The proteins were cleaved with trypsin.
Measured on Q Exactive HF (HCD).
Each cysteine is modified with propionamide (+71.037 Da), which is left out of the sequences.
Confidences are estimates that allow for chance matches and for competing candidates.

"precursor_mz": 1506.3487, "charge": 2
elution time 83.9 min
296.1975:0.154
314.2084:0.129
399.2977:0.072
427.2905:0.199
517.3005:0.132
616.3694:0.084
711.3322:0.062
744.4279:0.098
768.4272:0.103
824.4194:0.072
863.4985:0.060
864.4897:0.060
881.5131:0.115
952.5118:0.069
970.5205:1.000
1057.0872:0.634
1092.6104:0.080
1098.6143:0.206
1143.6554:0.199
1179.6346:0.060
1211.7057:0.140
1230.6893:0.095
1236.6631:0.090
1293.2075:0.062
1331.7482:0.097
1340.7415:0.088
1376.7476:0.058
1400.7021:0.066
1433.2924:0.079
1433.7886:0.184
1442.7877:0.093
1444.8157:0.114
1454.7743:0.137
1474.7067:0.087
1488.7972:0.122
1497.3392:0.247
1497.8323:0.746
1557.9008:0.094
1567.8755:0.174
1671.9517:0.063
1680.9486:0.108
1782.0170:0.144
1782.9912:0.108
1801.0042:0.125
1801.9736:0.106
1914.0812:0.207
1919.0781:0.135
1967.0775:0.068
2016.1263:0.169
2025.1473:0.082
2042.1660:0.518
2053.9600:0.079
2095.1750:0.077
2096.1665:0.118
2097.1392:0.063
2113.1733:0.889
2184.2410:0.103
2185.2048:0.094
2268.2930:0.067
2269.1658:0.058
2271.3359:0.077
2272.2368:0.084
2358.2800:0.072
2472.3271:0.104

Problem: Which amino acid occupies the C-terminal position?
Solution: Lysine, K.

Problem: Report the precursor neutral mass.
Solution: 3010.683 Da. Working: subtract the proton mass 1.00728 from the m/z, then multiply by 2.

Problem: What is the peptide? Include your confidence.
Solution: ISIIINSSAPPHTILNELKPEQVEQLK, very strong

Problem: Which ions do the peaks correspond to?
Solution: 296.1975 b3-H2O, 314.2084 b3, 399.2977 a4, 427.2905 b4, 517.3005 y4, 616.3694 y5, 711.3322 internal-PEQVEQ, 744.4279 y6, 881.5131 b9-H2O, 952.5118 y8-H2O, 970.5205 y8, 1057.0872 y18++, 1092.6104 y19++, 1098.6143 y9, 1179.6346 y21++, 1211.7057 y10, 1230.6893 b12, 1236.6631 y22++, 1293.2075 y23++, 1331.7482 b13, 1340.7415 y11, 1376.7476 b25++, 1433.2924 b26++, 1433.7886 b26++ iso1, 1444.8157 b14, 1454.7743 y12, 1497.3392 parent-H2O++, 1497.8323 parent-NH3++, 1557.9008 b15, 1567.8755 y13, 1671.9517 b16, 1680.9486 y14, 1782.0170 y15, 1782.9912 b17-H2O, 1801.0042 b17, 1914.0812 b18, 1919.0781 y16, 2016.1263 y17, 2025.1473 b19-NH3, 2042.1660 b19, 2095.1750 y18-H2O, 2096.1665 y18-NH3, 2113.1733 y18, 2184.2410 y19, 2268.2930 b21, 2358.2800 y21, 2472.3271 y22

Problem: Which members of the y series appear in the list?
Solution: y4, y5, y6, y8, y9, y10, y11, y12, y13, y14, y15, y16, y17, y18, y19, y21, y22 and y23.

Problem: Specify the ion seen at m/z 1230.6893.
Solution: It is b12 at m/z 1230.6893: the first 12 residues (ISIIINSSAPPH), charge 1+.

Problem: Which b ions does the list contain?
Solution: b3, b4, b12, b13, b14, b15, b16, b17, b18, b19, b21, b25 and b26.